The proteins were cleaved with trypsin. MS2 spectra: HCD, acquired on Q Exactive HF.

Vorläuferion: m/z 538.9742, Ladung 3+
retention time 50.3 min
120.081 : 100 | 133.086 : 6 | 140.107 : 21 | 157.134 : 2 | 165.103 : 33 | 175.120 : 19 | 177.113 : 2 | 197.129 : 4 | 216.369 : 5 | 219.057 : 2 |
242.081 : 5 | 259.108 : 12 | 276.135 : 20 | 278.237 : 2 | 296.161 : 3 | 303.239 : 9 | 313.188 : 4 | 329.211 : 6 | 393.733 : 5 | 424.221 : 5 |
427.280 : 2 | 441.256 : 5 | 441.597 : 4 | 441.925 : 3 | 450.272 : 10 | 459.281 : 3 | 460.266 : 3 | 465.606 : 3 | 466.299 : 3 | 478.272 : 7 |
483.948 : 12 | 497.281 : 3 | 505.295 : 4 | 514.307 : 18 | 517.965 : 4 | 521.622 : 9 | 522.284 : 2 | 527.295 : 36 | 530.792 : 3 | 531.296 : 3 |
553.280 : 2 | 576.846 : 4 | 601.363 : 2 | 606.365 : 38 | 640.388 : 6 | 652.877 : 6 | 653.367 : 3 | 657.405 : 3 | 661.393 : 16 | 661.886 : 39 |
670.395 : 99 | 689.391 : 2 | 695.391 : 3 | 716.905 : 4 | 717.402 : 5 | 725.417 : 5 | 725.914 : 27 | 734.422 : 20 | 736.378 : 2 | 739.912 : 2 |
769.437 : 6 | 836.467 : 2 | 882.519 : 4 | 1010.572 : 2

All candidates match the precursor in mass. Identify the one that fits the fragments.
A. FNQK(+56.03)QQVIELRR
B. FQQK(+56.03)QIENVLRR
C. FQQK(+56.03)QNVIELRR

Result: B, FQQK(+56.03)QIENVLRR. b and y ions matched in the spectrum: 2 for A, 10 for B and 7 for C.

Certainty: 0.90
Explained peaks: 120.081 (imm. F), 175.120 (y1), 259.108 (b2-17), 276.135 (b2), 313.188 (internal QK(+56.03)), 329.211 (y5^2), 393.733 (y6^2), 427.280 (y3-17), 450.272 (y7^2), 505.295 (y8-18^2), 514.307 (y8^2), 606.365 (y9^2), 640.388 (y5-17), 657.405 (y5), 661.393 (y10-18^2), 661.886 (y10-17^2), 670.395 (y10^2), 725.417 (y11-18^2), 725.914 (y11-17^2), 734.422 (y11^2), 769.437 (y6-17), 882.519 (y7-17), 1010.572 (y8-17)